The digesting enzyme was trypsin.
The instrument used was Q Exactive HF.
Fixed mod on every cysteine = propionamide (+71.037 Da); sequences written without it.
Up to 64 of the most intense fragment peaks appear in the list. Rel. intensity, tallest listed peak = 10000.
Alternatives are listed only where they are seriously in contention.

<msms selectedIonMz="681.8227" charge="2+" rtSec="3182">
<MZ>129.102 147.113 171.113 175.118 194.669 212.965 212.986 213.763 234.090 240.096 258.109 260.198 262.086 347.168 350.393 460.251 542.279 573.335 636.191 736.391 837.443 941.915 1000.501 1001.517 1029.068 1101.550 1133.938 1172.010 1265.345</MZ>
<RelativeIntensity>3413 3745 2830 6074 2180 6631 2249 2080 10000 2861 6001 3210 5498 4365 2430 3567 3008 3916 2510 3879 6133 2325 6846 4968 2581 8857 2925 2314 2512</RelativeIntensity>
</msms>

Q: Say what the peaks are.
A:
175.118 y1
347.168 y3
460.251 y4
573.335 y5
736.391 y6
837.443 y7
1000.501 y8
1101.550 y9
262.086 b2
542.279 y9-H2O^2+
234.090 a2
171.113 internal LG

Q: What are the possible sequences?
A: SCTYTYLLGDR
ID confidence: confident, 99%

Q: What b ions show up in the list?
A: b2.

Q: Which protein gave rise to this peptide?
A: Persulfide dioxygenase ETHE1, mitochondrial (ETHE1, Q3T094), residues 33 to 43.

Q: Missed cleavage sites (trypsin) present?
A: Missed sites: 0.